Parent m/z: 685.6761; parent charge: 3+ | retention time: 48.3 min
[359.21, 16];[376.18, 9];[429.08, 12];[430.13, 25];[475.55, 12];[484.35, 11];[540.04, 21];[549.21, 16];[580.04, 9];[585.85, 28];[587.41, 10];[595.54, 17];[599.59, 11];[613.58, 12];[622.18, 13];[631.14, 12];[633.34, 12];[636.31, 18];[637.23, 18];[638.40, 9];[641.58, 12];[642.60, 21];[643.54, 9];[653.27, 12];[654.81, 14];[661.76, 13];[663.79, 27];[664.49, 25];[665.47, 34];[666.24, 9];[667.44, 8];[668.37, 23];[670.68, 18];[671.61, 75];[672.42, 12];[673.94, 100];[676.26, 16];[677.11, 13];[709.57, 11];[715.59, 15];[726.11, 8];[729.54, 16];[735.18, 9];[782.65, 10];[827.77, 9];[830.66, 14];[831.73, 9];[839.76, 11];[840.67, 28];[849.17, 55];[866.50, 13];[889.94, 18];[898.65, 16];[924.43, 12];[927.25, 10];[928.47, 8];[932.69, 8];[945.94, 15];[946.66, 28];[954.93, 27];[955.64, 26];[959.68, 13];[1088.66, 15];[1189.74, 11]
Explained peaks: 359.21: y3+, 587.41: y5+, 715.59: y6+, 830.66: y7+, 959.68: y8+, 1088.66: y9+, 1189.74: y10+, 595.54: y10++, 663.79: y11++, 866.50: b8+, 484.35: b9++, 613.58: b11++, 670.68: b12++, 849.17: b15++, 898.65: b16++, 954.93: b17++, 831.73: y7+ iso1
Top candidate: [+43.0058]-AADRNTGHTEEDKLDVLK (confidence 80%); another sequence or form (confidence 20%)

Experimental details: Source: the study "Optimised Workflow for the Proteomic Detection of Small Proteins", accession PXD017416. Organism: Bacillus subtilis subsp. subtilis str. 168. The proteins were cleaved with trypsin. The fragmentation method was CID. MS2 resolution: low (0.5 m/z tolerance).